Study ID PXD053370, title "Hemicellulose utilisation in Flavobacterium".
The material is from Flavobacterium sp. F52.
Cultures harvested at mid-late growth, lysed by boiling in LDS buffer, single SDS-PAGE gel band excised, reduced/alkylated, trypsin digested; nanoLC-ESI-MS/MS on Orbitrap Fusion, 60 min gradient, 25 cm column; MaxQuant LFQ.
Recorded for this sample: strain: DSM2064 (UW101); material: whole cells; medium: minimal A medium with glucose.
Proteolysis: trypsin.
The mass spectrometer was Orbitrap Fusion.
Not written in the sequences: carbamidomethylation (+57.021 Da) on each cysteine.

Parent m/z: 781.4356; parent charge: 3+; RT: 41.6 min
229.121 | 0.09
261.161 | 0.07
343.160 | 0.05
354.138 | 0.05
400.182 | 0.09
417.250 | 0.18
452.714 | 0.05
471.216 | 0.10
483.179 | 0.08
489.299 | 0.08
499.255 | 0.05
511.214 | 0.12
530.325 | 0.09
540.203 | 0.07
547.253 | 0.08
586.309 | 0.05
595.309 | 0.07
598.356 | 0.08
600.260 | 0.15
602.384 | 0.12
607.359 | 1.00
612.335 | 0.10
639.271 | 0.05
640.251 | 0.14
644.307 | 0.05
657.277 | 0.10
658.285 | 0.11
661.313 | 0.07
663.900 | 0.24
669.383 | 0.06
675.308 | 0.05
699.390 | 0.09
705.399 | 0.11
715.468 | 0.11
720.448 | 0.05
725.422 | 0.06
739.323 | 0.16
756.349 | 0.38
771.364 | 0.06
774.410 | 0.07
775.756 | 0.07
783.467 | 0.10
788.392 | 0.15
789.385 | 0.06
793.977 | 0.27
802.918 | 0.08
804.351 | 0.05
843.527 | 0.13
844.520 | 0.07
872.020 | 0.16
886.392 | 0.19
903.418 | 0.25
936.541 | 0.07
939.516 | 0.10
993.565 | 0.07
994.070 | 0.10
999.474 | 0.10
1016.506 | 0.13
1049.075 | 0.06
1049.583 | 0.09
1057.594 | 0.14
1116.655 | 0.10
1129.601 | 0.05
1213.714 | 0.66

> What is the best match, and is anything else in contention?
VEQNEGVFIIPSSVQIIVDKK - very strong

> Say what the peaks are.
261.161 internal-FI
400.182 internal-NEGV
417.250 internal-GVFI
471.216 b4
489.299 y4
598.356 y11-H2O^2
600.260 b5
602.384 y5
607.359 y11^2
612.335 internal-PSSVQI
639.271 b6-H2O
640.251 b6-NH3
657.277 b6
663.900 y12^2
705.399 y19^3
715.468 y6
720.448 y13^2
739.323 b7-NH3
756.349 b7
775.756 precursor-NH3^3
793.977 y14^2
843.527 y7
872.020 y16^2
886.392 b8-NH3
903.418 b8
936.541 y17^2
993.565 y18^2
994.070 y18^2 13C
999.474 b9-NH3
1016.506 b9
1049.075 y19-NH3^2
1049.583 y19-NH3^2 13C
1057.594 y19^2
1116.655 y10
1213.714 y11